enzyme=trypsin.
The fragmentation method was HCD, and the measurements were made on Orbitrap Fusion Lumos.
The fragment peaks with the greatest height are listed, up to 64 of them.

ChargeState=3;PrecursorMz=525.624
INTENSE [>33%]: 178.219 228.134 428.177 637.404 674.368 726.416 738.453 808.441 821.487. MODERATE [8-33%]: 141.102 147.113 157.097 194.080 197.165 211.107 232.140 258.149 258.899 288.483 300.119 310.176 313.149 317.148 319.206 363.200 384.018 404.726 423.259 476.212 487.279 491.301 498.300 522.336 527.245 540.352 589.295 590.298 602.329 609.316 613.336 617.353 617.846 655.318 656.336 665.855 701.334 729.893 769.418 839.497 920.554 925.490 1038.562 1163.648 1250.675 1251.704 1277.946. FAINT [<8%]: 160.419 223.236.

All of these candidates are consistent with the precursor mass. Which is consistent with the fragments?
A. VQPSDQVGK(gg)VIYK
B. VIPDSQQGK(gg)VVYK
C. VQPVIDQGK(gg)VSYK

A, peptide VQPSDQVGK(gg)VIYK.

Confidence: confident, 99%
Assignments: 147.113 is y1, 211.107 is b2-NH3, 228.134 is b2, 300.119 is int PSD, 310.176 is y2, 313.149 is int QPS, 423.259 is y3, 428.177 is int QPSD, 498.300 is int VGK(gg)V, 522.336 is y4, 527.245 is b5, 665.855 is y11-NH3 2+, 674.368 is y11 2+, 729.893 is y12-NH3 2+, 821.487 is y6, 920.554 is y7, 1163.648 is y9, 1250.675 is y10